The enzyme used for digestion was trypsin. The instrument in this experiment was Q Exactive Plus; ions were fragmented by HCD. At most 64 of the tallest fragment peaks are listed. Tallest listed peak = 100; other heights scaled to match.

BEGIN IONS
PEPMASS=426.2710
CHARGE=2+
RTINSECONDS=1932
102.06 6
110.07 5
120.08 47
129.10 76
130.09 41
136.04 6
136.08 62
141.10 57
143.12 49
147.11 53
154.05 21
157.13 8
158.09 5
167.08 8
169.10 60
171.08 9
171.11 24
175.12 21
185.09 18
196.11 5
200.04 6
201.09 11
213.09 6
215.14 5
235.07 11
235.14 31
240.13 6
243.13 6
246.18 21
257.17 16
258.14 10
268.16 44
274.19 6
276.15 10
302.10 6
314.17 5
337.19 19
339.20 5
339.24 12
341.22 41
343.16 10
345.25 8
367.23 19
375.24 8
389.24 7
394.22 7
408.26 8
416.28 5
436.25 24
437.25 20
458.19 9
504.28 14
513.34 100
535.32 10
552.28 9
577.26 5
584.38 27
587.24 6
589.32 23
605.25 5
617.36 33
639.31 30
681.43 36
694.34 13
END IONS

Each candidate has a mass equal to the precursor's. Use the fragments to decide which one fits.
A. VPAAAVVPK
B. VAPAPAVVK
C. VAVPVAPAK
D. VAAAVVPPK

Candidate B, VAPAPAVVK. Looking at matched b and y ions, we get 6 for A, 13 for B, 5 for C and 4 for D.

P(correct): 99%
Identified fragments:
* 513.34 = y_5
* 129.10 = y_1-18
* 147.11 = y_1
* 143.12 = a_2
* 268.16 = b_3
* 341.22 = y_7(2+)
* 130.09 = y_1-17
* 681.43 = y_7
* 584.38 = y_6
* 436.25 = b_5
* 171.11 = b_2
* 246.18 = y_2
* 337.19 = int. APAP
* 367.23 = int. PAVV
* 257.17 = y_5(2+)
* 535.32 = int. PAPAVV
* 408.26 = a_5
* 345.25 = y_3
* 240.13 = int. APA
* 416.28 = y_4
* 339.20 = b_4